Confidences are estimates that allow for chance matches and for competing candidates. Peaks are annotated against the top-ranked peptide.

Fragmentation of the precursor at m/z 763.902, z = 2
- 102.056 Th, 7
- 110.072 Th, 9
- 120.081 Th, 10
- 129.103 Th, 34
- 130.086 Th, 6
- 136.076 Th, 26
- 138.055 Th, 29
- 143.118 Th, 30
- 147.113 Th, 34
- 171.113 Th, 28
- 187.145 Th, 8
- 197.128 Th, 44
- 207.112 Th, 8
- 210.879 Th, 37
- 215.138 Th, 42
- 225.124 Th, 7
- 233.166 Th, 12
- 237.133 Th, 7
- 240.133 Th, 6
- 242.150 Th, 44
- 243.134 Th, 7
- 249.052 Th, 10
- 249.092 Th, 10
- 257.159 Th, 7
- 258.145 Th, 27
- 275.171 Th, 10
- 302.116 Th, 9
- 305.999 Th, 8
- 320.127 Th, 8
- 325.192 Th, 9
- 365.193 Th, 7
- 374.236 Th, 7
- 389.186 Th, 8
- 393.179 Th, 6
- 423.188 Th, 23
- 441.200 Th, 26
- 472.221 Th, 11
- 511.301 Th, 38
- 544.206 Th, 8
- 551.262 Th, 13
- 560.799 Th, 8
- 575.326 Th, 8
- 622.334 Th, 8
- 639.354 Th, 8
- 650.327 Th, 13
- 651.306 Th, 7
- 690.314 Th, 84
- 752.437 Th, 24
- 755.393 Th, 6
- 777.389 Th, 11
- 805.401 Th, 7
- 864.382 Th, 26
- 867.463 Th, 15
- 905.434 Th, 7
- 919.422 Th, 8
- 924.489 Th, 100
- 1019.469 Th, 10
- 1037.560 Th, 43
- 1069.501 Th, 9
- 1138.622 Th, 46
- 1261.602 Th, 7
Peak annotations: y1 +K = 147.11; y2 +Q = 275.17; y3 +V = 374.24; y4 +H = 511.30; y5 +Q = 639.35; y6 +L = 752.44; y7 +D = 867.46; y8 +G = 924.49; y9 +L = 1037.56; y10 +T = 1138.62; b2 +GL = 171.11; b3 +A = 242.15; b4 +M[Oxidation] = 389.19; y1-H2O = 129.10; y1-NH3 = 130.09; y2-H2O = 257.16; y2-NH3 = 258.15; y5-NH3 = 622.33; y10-H2O^2 = 560.80; b5-H2O = 472.22; a2 = 143.12; prec-NH3^2 = 755.39; int. TL-CO = 187.15; int. TL-H2O = 197.13; int. TL = 215.14; int. HV = 237.13; int. M[Oxidation]T = 249.09; int. AM[Oxidation]T-H2O = 302.12; int. AM[Oxidation]T = 320.13; int. QHV = 365.19; H immonium = 110.07
Suggested sequence: GLAM[Oxidation]TLGDLQHVQK, probability 99%
Chemical formula: C65H111N19O21S
Calculated mass: 1525.7923 Da
Explained intensity: 61%
Cleavages seen: 12 of 13
Protein match: Phosphoribosylformylglycinamidine synthase (purL, Q18CW3)
Species: Clostridioides difficile
Precursor neutral mass: 1525.789 Da
Stretches of unproven order: G1-L2

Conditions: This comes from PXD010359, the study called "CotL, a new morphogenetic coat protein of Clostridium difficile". The sample was obtained from Clostridioides difficile 630. Conditions of this sample: strain: 630; material: spores; extract: total spore proteins, urea 8 M. Protein cleavage by trypsin. Mass spectrometer Q Exactive HF, fragmentation HCD.